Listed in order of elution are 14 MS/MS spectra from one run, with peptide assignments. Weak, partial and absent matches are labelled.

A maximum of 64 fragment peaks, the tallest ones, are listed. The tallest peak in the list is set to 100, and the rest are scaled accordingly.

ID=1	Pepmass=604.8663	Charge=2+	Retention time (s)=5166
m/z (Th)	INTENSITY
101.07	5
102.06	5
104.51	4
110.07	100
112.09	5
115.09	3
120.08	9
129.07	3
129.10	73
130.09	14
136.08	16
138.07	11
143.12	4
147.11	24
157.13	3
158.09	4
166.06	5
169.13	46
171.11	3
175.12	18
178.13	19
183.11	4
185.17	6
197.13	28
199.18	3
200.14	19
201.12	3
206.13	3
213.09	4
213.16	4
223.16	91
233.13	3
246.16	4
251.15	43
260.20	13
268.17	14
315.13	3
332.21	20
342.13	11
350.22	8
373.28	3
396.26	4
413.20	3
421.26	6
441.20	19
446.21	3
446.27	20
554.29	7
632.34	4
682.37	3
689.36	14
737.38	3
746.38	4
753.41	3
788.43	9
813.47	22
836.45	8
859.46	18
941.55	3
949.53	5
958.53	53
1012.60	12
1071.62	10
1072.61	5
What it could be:
  PVAKPDEVILK [99%]
Formula: C56H97N13O16
Measured neutral mass: 1207.718 Da
Labelled peaks: 129.10 y1-H2O; 169.13 a2; 197.13 b2; 147.11 y1; 813.47 y7; 441.20 internal PDEV; 130.09 y1-NH3; 268.17 b3; 260.20 y2; 1012.60 y9; 342.13 internal PDE; 836.45 b8; 554.29 internal PDEVI; 102.06 imm. E; 949.53 b9; 396.26 b4; 373.28 y3; 941.55 y8; 737.38 b7

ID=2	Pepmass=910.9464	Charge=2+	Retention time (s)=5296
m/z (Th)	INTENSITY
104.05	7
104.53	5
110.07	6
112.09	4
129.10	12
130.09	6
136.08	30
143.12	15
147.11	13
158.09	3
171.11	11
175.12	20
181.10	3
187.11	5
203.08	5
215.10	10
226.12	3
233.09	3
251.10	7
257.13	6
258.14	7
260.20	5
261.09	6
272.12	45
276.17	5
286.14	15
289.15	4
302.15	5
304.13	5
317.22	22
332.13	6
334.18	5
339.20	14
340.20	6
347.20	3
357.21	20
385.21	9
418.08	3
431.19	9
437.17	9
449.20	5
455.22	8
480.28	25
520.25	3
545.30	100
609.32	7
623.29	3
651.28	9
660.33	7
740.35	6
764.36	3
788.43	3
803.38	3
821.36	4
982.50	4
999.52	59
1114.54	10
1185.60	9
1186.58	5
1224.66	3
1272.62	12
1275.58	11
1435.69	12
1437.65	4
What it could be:
  VDGIYSADPNKDPTATR picked at isotope +1 [99%]
Formula: C77H122N22O29
Measured neutral mass: 1819.878 Da (M+1 peak)
Labelled peaks: 545.30 y5; 999.52 y9; 272.12 b3; 136.08 imm. Y; 175.12 y1; 357.21 a4; 286.14 internal DGI; 143.12 internal GI-CO; 1435.69 y13; 1272.62 y12; 1275.58 b12; 171.11 internal GI; 1114.54 y10; 215.10 b2; 437.17 internal YSAD; 385.21 b4; 1185.60 y11; 455.22 internal DPNK; 251.10 internal YS; 660.33 y6; 340.20 internal PNK; 449.20 internal DGIY; 187.11 a2; 276.17 y2; 334.18 internal GIY; 982.50 y9-NH3; 821.36 b8; 112.09 imm. R-NH3; 233.09 internal YS-H2O; 158.09 y1-NH3; 788.43 y7; 347.20 y3

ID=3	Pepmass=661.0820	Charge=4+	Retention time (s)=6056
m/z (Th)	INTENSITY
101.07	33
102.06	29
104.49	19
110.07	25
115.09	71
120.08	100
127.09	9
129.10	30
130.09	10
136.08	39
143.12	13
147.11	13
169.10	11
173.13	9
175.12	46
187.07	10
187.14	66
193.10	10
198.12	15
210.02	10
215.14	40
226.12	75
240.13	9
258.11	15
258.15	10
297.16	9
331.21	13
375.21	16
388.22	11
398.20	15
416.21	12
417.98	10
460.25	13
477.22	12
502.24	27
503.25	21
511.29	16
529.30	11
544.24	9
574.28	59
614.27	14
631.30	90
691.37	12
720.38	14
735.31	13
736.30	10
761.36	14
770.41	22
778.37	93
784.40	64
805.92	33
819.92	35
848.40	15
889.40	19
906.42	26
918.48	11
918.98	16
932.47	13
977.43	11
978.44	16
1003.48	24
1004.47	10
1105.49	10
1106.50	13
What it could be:
  FARPVGQTRPAAEGEAPQFGPC[+71.0371]QR [40%]
Measured neutral mass: 2640.299 Da
Labelled peaks: 120.08 imm. F; 778.37 y6; 631.30 y5; 226.12 internal PQ; 784.40 b15²⁺; 574.28 y4; 175.12 y1; 819.92 b16²⁺; 101.07 imm. Q; 102.06 imm. E; 502.24 y8²⁺; 906.42 y7; 1003.48 y8; 889.40 y7-NH3; 375.21 b3; 258.11 internal AEG; 198.12 internal PQ-CO; 614.27 y5-NH3; 932.47 b18²⁺; 477.22 y3; 691.37 b13²⁺; 169.10 internal PA; 187.07 internal EG; 240.13 internal PAA; 297.16 internal APQ

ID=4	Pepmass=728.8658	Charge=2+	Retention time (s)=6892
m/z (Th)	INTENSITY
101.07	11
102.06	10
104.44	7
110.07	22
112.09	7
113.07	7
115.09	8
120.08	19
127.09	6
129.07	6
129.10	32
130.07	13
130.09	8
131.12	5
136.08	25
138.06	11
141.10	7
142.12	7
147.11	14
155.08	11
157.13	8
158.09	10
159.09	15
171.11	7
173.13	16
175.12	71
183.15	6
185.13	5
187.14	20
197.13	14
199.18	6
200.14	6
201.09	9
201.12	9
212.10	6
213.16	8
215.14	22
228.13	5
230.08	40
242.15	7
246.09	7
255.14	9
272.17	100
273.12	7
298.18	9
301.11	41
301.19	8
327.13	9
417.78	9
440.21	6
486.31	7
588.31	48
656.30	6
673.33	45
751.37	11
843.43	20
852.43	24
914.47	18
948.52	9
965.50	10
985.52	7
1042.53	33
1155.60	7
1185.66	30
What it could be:
  NDALGAAGIPGGTADR picked at isotope +1 [99%]
Formula: C59H98N20O23
Measured neutral mass: 1455.717 Da (M+1 peak)
Labelled peaks: 175.12 y1; 673.33 y7; 301.11 b3; 230.08 b2; 1042.53 y12; 843.43 y9; 914.47 y10; 158.09 y1-NH3; 242.15 internal ALG; 1155.60 y13; 273.12 a3; 112.09 imm. R-NH3; 212.10 internal PGG; 656.30 y7-NH3

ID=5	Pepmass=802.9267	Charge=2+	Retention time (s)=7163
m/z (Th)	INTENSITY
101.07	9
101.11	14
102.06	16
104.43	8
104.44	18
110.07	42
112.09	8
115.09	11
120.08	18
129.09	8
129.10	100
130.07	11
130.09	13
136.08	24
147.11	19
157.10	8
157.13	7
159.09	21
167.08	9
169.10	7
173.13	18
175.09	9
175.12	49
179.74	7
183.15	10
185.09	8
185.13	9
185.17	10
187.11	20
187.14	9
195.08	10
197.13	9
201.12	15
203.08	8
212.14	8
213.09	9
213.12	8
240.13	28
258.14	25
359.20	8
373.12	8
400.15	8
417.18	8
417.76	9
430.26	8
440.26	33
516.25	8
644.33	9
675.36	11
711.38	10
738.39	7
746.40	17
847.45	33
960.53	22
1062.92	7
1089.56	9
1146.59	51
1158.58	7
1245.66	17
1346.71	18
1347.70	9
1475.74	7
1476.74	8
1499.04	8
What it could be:
  KETVGEITAAAQVMR picked at isotope +1 [99%]
Formula: C67H118N20O23S
Measured neutral mass: 1603.839 Da (M+1 peak)
Labelled peaks: 1146.59 y11; 175.12 y1; 847.45 y8; 240.13 b2-H2O; 258.14 b2; 960.53 y9; 1346.71 y13; 1245.66 y12; 746.40 y7; 102.06 imm. E; 101.11 a1; 675.36 y6; 1089.56 y10; 644.33 b6; 101.07 imm. Q; 359.20 b3; 1476.74 y14 M+1; 112.09 imm. R-NH3; 1475.74 y14

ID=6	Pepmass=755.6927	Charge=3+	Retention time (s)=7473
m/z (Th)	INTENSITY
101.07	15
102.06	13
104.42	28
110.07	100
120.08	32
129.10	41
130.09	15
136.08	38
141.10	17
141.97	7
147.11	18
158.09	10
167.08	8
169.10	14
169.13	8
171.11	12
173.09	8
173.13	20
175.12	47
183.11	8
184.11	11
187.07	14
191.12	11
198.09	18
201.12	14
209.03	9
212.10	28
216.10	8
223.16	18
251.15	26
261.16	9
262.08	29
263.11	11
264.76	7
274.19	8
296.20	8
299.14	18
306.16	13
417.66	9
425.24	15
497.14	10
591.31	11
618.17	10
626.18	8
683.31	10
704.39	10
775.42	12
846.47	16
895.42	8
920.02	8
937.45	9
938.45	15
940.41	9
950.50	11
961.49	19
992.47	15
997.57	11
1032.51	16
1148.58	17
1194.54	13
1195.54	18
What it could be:
  APHLEVDGEM[+15.9949]HADAALSESIR picked at isotope +1 [90%]
Formula: C94H150N28O35S
Measured neutral mass: 2264.056 Da (M+1 peak)
Labelled peaks: 110.07 imm. H; 175.12 y1; 961.49 y9; 141.10 a2; 846.47 y8; 169.10 b2; 201.12 b4-H2O²⁺; 306.16 b3; 102.06 imm. E; 775.42 y7; 591.31 y5; 158.09 y1-NH3; 704.39 y6

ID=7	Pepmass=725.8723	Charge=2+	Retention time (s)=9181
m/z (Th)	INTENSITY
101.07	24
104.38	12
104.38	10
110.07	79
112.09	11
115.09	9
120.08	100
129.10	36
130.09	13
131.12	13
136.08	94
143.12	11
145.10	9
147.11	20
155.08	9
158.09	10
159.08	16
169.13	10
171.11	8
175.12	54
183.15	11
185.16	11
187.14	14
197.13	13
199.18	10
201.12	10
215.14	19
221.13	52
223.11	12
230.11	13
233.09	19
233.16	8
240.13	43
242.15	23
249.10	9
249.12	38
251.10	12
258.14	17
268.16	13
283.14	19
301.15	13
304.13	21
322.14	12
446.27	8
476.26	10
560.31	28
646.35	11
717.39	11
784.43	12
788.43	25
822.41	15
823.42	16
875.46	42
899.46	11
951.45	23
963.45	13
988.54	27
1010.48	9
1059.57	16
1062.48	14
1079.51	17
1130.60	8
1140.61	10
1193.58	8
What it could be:
  ASVLQEFDGAGTVR picked at isotope +1 [99%]
Formula: C62H100N18O22
Measured neutral mass: 1449.730 Da (M+1 peak)
Labelled peaks: 120.08 imm. F; 175.12 y1; 240.13 b3-H2O; 560.31 y6; 101.07 imm. Q; 951.45 y9; 258.14 b3; 1079.51 y10; 823.42 y8 M+1; 159.08 b2; 822.41 y8; 1062.48 y10-NH3; 230.11 internal AGT; 112.09 imm. R-NH3; 158.09 y1-NH3

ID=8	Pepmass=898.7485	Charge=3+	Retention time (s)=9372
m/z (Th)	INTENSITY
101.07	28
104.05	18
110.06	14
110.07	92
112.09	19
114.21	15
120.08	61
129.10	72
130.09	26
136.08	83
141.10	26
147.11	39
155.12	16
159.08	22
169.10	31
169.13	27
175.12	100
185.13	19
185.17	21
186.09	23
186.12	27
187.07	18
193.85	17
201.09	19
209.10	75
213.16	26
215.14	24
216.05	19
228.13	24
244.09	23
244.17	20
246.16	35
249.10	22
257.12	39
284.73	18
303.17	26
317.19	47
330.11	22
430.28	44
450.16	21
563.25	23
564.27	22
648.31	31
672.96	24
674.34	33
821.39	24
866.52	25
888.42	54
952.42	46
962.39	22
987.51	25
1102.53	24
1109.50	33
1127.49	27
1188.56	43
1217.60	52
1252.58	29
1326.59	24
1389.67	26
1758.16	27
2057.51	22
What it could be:
  AHPGDVAYGTASVGSASNVMM[+15.9949]EDIAAR picked at isotope +1 [85%]
Formula: C111H177N33O41S2
Measured neutral mass: 2693.224 Da (M+1 peak)
Labelled peaks: 175.12 y1; 110.07 imm. H; 136.08 imm. Y; 209.10 b2; 888.42 y8-CH4SO; 317.19 y3; 952.42 y8; 430.28 y4; 246.16 y2; 674.34 y6; 1109.50 b12-H2O; 648.31 b7; 1252.58 y11; 1127.49 b12; 821.39 y7; 564.27 b12²⁺; 112.09 imm. R-NH3; 104.05 imm. M

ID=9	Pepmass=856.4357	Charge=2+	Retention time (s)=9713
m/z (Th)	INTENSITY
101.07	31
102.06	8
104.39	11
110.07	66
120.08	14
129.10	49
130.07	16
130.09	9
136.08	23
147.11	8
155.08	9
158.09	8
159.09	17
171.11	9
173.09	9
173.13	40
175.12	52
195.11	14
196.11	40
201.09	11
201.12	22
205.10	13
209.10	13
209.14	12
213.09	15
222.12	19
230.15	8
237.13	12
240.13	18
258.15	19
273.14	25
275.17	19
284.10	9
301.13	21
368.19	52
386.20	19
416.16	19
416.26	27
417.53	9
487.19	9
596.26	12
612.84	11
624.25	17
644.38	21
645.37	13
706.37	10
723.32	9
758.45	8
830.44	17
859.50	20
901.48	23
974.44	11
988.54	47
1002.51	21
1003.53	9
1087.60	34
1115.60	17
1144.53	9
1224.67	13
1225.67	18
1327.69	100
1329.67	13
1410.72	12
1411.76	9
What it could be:
  NWDAHVETLLQTGAR picked at isotope +1 [99%]
Formula: C74H115N23O24
Measured neutral mass: 1710.857 Da (M+1 peak)
Labelled peaks: 110.07 imm. H; 175.12 y1; 988.54 y9; 1087.60 y10; 101.07 imm. Q; 273.14 a2; 301.13 b2; 859.50 y8; 416.16 b3; 1225.67 y11 M+1; 624.25 b5; 159.09 imm. W; 1224.67 y11; 645.37 y6; 596.26 a5; 1410.72 y13; 612.84 y11²⁺; 487.19 b4; 723.32 b6; 284.10 b2-NH3; 158.09 y1-NH3; 758.45 y7; 102.06 imm. E

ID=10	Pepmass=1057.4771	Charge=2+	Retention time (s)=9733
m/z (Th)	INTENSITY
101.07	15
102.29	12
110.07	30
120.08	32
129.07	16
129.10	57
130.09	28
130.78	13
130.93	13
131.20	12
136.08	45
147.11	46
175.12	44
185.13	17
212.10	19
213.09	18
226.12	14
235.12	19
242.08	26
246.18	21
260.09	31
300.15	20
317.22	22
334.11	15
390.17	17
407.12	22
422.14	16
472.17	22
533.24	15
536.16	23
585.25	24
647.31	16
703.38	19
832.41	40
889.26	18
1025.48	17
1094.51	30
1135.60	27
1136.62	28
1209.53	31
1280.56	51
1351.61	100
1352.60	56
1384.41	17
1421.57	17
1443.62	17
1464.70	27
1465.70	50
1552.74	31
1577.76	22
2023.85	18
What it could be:
  DSGM[+15.9949]ELLAADFDERDDAVK picked at isotope +1 [99%]
Formula: C87H137N23O36S
Measured neutral mass: 2112.940 Da (M+1 peak)
Labelled peaks: 1351.61 y12; 129.10 y1-H2O; 1280.56 y11; 1465.70 y13 M+1; 147.11 y1; 832.41 y7; 120.08 imm. F; 1209.53 y10; 260.09 b3; 1094.51 y9; 130.09 y1-NH3; 1464.70 y13; 242.08 b3-H2O; 585.25 b6-CH4SO; 536.16 b5; 407.12 b4; 317.22 y3; 1577.76 y14; 472.17 b5-CH4SO; 246.18 y2; 703.38 y6; 334.11 internal GM[+15.9949]E

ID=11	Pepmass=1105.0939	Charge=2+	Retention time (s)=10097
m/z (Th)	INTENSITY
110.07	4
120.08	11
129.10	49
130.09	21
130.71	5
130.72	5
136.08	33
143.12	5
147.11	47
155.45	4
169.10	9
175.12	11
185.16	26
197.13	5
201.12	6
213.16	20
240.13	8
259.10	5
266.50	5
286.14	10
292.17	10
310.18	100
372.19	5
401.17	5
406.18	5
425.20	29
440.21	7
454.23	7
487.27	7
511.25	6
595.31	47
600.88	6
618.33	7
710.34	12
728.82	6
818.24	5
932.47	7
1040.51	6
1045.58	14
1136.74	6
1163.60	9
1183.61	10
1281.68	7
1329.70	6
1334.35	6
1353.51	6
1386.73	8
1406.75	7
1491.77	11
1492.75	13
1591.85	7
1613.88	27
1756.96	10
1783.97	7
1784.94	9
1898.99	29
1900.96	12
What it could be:
  VLSGNFVTARPTGVVDGIDYK picked at isotope +1 [90%]
Formula: C99H158N26O31
Measured neutral mass: 2208.173 Da (M+1 peak)
Labelled peaks: 310.18 y2; 129.10 y1-H2O; 595.31 y5; 147.11 y1; 136.08 imm. Y; 425.20 y3; 1898.99 b19; 1613.88 b16; 185.16 a2; 130.09 y1-NH3; 213.16 b2; 1045.58 b10; 710.34 y6; 120.08 imm. F; 1491.77 y14; 286.14 internal DGI; 292.17 y2-H2O; 1163.60 y11; 1783.97 b18; 618.33 b6; 454.23 b5-NH3; 201.12 internal LS; 406.18 internal SGNF; 259.10 internal SGN; 372.19 internal LSGN

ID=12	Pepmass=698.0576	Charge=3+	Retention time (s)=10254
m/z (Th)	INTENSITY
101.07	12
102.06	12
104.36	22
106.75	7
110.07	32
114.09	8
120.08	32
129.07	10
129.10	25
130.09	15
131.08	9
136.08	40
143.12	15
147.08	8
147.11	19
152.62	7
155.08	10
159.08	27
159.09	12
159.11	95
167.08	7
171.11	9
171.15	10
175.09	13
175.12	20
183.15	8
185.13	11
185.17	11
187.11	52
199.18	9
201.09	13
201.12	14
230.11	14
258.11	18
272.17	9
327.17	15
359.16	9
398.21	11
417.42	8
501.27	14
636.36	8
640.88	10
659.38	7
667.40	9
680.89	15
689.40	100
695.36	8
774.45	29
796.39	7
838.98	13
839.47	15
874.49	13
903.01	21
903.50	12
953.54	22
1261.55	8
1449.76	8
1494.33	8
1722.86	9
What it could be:
  SVTGAEGLPPLTSAGNVLRPR [90%]
Formula: C90H154N28O29
Measured neutral mass: 2091.151 Da
Labelled peaks: 689.40 y13²⁺; 159.11 a2; 187.11 b2; 774.45 y15²⁺; 159.08 internal TG; 953.54 y19²⁺; 903.01 y18²⁺; 175.12 y1; 258.11 internal GAE; 327.17 b4-H2O; 839.47 y16²⁺ M+1; 680.89 y13-NH3²⁺; 143.12 internal GL-CO; 201.12 internal VT; 230.11 internal TGA; 201.09 internal AE; 874.49 y17²⁺; 838.98 y16²⁺; 101.07 internal GA-CO; 102.06 imm. E; 398.21 b5-H2O; 640.88 y12²⁺; 129.07 internal GA; 131.08 internal TG-CO; 359.16 internal TGAE; 171.11 internal GL; 272.17 y2

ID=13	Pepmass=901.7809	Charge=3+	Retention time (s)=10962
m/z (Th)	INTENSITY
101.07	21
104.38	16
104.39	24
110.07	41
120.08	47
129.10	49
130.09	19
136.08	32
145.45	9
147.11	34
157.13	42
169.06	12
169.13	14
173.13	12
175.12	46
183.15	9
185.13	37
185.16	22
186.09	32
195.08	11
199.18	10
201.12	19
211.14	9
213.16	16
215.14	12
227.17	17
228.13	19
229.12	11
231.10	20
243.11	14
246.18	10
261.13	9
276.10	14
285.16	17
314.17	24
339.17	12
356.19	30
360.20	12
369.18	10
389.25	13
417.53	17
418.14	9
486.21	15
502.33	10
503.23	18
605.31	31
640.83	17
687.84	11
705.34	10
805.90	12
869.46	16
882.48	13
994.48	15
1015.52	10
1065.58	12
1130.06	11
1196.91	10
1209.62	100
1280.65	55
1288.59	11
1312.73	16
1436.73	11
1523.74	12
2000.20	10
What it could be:
  LNQM[+15.9949]LVTEFSSGVAPTENHEILTR picked at isotope +1 [90%]
Formula: C116H188N32O40S
Measured neutral mass: 2702.321 Da (M+1 peak)
Labelled peaks: 1209.62 y10; 1280.65 y11; 120.08 imm. F; 175.12 y1; 110.07 imm. H; 605.31 y10²⁺; 356.19 b3; 101.07 imm. Q; 228.13 b2; 503.23 b4; 640.83 y11²⁺; 994.48 y18²⁺; 486.21 b4-NH3; 389.25 y3; 882.48 y7; 339.17 b3-NH3; 805.90 y15²⁺; 360.20 internal M[+15.9949]LV; 1436.73 y13; 502.33 y4

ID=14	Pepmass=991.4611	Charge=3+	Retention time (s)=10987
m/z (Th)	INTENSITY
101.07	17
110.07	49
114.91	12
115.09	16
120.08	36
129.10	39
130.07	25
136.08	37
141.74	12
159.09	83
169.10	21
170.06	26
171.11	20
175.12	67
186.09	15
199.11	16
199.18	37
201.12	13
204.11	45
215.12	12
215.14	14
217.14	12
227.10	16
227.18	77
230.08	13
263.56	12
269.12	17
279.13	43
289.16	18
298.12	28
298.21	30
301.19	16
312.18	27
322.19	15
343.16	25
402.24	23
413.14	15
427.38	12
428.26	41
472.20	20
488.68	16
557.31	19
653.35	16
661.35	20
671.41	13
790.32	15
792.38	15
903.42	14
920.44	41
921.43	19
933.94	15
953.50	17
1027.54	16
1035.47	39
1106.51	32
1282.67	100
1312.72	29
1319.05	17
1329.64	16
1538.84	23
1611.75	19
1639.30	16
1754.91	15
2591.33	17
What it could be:
  WQDKDTGADRYSTEIVADQMQMLGGR picked at isotope +1 [90%]
Formula: C124H195N37O44S2
Measured neutral mass: 2971.361 Da (M+1 peak)
Labelled peaks: 159.09 imm. W; 175.12 y1; 920.44 y8; 1035.47 y9; 136.08 imm. Y; 1106.51 y10; 298.12 b2-NH3; 402.24 y4; 661.35 y6; 289.16 y3; 101.07 imm. Q; 792.38 y7; 413.14 b3-NH3; 903.42 y8-NH3; 215.12 y2-NH3

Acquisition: Sample: Bordetella bronchiseptica. Sample details: material: cells; medium: Stainer-Scholte medium. Proteins were subjected to digestion with trypsin. The data come from Q Exactive.